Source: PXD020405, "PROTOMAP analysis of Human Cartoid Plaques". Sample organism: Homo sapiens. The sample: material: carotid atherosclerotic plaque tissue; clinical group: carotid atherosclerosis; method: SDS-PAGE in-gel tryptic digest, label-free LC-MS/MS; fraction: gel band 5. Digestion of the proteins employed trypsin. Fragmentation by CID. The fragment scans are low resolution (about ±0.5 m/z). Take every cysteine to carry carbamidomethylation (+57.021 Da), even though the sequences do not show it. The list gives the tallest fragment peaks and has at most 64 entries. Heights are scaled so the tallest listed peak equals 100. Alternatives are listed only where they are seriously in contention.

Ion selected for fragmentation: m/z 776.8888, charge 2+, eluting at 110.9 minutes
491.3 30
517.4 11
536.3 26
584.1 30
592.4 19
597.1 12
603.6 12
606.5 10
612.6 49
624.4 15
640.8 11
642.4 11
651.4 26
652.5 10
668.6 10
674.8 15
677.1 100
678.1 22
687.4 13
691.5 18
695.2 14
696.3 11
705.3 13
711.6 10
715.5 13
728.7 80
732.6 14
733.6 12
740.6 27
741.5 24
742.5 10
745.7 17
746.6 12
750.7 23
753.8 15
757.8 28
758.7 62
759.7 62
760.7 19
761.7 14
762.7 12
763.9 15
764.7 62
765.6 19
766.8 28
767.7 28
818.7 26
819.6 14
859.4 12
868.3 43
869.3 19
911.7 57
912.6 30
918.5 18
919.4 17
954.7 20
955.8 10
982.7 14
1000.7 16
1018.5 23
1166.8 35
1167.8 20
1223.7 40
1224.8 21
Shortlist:
1) SLEGPSAFLCGSSLK (firm)
Theoretical neutral mass: 1551.7603 Da | Share of listed intensity explained: 37% | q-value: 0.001 | Source protein: Complement component C7 (C7, P10643) | Protein positions: 664-678 | Measured neutral mass: 1551.763 Da
Peak identities: y5 491.3, y6 651.4, y7 764.7, y8 911.7, y9 982.7, y11 1166.8, y11++ 584.1, y12 1223.7, y12++ 612.6, y13++ 677.1, b7 642.4, b7-H2O 624.4, y6 isotope 652.5, y7 isotope 765.6, y8 isotope 912.6, y11 isotope 1167.8, y12 isotope 1224.8